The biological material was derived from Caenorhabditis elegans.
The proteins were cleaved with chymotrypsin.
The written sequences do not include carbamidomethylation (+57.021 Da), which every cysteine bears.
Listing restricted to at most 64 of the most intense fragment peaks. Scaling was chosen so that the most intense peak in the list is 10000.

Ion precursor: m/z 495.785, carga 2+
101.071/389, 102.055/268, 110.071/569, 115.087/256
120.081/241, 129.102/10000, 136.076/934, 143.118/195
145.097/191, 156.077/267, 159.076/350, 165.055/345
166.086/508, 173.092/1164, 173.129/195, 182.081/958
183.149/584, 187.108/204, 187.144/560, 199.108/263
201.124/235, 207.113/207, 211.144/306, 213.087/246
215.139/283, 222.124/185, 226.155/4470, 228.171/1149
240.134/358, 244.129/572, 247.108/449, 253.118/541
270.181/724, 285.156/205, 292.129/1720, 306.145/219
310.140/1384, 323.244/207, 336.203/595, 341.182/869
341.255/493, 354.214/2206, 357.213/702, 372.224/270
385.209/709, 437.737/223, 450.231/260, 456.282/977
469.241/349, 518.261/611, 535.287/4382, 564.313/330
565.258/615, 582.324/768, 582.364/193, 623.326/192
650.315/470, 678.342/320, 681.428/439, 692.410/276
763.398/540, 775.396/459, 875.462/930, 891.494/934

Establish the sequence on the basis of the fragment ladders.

Converting the precursor at m/z 495.785 (2+) to neutral mass gives 989.555 Da.

y series, C-terminal residue first, counted from water plus a proton (19.018):
y1 182.081: +163.063 = Y
y2 310.140: +128.059 = Q
y4 535.287: +225.147 = possibly K + P
y5 650.315: +115.028 = D
y6 763.398: +113.083 = L/I
y7 891.494: +128.096 = K
Interval from the last y ion to the full peptide (MH+): 99.07 = V

Beginning at a proton (1.007), read the b ions from the N-terminus:
b2 228.171: +227.164 = possibly K + V
b3 341.255: +113.084 = L/I
b4 456.282: +115.027 = D
b6 681.428: +225.146 = possibly K + P
MH+ less water exceeds the last b ion by 291.12, corresponding to possibly Q + Y

These singly charged ions give only part of the sequence: VKLD[gap 225.146]QY. L stands for leucine or isoleucine, which have the same mass.

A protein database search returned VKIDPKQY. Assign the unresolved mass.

Gap 225.146 -> PK (225.148)
The whole peptide comes to 989.555 Da, against 989.555 measured.

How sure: confident
Fragment matches:
101.071: imm Q
136.076: imm Y
182.081: y1
211.144: b2-17
228.171: b2
292.129: y2-18
310.140: y2
323.244: b3-18
341.182: internal DPK
341.255: b3
354.214: internal PKQ
357.213: internal KID
437.737: y7-17^2
456.282: b4
469.241: internal DPKQ
518.261: y4-17
535.287: y4
650.315: y5
681.428: b6
763.398: y6
891.494: y7